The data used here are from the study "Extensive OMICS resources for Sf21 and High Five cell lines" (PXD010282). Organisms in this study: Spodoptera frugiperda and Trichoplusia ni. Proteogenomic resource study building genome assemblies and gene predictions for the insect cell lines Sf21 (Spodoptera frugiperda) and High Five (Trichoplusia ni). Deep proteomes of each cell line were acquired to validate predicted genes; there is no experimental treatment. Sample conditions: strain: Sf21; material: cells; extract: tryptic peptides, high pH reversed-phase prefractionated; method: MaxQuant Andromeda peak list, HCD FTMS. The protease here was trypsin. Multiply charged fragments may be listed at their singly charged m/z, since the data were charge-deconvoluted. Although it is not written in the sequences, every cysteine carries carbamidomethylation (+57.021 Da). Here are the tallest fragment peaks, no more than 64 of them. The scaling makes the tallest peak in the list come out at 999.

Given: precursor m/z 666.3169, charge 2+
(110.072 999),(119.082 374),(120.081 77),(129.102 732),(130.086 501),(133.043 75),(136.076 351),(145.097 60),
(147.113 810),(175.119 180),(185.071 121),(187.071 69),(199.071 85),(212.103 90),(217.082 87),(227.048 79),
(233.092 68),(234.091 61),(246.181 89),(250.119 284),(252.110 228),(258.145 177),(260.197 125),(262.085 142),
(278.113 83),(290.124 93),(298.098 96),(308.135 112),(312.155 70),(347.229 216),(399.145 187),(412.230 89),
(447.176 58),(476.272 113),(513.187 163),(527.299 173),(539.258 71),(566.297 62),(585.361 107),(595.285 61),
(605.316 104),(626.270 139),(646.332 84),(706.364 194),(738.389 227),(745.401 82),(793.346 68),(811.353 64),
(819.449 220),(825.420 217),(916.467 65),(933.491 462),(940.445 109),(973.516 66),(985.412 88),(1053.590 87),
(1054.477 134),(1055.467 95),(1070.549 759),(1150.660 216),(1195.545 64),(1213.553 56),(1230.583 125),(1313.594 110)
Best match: TCHNLTEESLK
Certainty: almost certain
PTMs: only the fixed ones; Molecular formula: C54H90N16O21S; Mass error: +0.4 ppm; Share of listed intensity explained: 60%; Observed mass: 1330.619 Da; Residues the ladder does not order: none
Peaks accounted for: y1 = 147.113, y2 = 260.197, y3 = 347.229, y4 = 476.272, y5 = 605.316, y6 = 706.364, y7 = 819.449, y8 = 933.491, y9 = 1070.549, y10 = 1230.583, b2 = 262.085, b3 = 399.145, b4 = 513.187, b5 = 626.270, b8 = 985.412, y1-H2O = 129.102, y1-NH3 = 130.086, y8-NH3 = 916.467, y10-NH3 = 1213.553, a2 = 234.091, internal ES-H2O = 199.071, internal ES = 217.082, internal HN = 252.110, internal CH = 298.098, internal TEES = 447.176, immonium H = 110.072, immonium C(cam) = 133.043